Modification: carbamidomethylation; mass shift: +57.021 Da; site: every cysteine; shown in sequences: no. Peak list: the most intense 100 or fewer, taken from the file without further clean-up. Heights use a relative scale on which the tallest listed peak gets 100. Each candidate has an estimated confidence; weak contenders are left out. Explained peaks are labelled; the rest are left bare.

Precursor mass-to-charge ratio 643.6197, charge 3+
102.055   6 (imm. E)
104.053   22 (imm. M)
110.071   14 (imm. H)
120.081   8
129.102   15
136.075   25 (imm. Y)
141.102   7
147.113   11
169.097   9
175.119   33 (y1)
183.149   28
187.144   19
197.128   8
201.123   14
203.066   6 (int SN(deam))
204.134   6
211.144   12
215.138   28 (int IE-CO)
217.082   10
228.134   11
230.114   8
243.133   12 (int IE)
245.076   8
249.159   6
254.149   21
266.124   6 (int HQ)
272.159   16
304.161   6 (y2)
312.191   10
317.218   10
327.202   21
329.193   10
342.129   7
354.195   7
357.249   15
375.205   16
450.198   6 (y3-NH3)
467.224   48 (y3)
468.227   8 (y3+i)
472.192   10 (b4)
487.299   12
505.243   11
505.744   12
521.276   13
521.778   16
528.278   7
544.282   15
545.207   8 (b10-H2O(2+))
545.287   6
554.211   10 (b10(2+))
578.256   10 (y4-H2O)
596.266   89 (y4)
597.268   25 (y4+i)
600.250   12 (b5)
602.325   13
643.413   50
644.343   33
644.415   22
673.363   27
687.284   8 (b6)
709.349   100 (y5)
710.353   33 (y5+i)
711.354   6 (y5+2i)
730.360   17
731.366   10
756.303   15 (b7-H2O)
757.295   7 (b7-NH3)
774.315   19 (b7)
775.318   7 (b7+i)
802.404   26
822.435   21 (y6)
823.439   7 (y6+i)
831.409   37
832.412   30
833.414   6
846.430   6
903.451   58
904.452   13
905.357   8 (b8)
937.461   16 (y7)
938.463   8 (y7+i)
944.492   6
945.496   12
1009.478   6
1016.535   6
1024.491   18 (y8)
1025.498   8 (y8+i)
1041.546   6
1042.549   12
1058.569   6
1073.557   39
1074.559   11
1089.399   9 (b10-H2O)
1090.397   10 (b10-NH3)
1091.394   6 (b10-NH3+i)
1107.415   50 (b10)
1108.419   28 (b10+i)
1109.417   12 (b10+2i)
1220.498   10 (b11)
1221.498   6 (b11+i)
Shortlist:
1. NGYHQSSMSN(deam)IIEYER - 99%
Modified residues: deamidation on N10
Calculated monoisotopic mass: 1927.8370 Da
Precursor mass error: +0.1 ppm
Explained intensity: 48%
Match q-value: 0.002
From protein: Cholinesterase 2-like (LOC116287340, A0A6P8HBK9)
Observed mass: 1927.837 Da

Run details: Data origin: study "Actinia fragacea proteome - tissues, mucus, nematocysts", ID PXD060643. The sample was obtained from Actinia fragacea. The sample: extract: SDT buffer protein extract, trypsin digest. The sample was digested using trypsin. Run on Q Exactive HF.